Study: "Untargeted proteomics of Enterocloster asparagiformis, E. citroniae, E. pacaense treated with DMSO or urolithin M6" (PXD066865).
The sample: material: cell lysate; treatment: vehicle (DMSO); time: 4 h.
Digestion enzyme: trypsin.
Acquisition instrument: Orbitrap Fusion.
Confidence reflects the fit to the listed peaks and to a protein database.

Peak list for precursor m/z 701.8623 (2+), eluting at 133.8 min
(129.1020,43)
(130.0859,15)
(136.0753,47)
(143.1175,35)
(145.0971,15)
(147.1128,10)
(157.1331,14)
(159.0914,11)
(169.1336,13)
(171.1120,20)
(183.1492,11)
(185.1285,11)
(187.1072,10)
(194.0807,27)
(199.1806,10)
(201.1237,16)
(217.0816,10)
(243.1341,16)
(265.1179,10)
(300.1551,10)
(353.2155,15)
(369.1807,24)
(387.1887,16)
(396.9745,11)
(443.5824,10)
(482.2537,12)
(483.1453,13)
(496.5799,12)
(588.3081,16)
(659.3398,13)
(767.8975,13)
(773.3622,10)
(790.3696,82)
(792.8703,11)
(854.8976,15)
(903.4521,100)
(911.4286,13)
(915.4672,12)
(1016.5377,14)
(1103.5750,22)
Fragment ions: 903.4521 = y8, 790.3696 = y7, 143.1175 = a2, 369.1807 = b4-H2O, 1103.5750 = y10, 171.1120 = b2, 588.3081 = y5, 387.1887 = b4, 243.1341 = int. LE, 201.1237 = int. SI, 1016.5377 = y9, 482.2537 = b5-H2O, 300.1551 = b3, 217.0816 = int. ES
Match: GLESILSDLENGR - near certain
Mods: none | Molecular formula: C58H99N17O23 | Theoretical neutral mass: 1401.7100 Da | Precursor mass error: +0.1 ppm | Protein match: Argininosuccinate lyase (argH, A0ABV1DAP3) | Protein positions: 61-73 | Species: Enterocloster hominis | Precursor neutral mass: 1401.710 Da